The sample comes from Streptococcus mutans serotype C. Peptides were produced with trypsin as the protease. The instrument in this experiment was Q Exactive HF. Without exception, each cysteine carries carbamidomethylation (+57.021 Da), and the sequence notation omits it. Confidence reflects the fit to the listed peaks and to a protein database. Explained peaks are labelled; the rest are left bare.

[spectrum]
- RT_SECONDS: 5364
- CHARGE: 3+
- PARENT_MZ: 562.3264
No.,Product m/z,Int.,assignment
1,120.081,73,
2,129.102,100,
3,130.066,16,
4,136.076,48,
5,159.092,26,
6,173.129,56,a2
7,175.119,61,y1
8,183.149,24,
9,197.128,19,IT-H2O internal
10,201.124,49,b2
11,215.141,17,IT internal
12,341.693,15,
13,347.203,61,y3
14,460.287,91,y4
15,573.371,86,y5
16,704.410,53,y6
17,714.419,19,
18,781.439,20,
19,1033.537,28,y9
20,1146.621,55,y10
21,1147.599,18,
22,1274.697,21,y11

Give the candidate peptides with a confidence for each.
1) ISPIKLDDVMLITAR [99%]

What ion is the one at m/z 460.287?
You are looking at y4 at m/z 460.287, which corresponds to the last 4 residues (ITAR), charge 1+.

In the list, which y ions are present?
y1, y3, y4, y5, y6, y9, y10 and y11.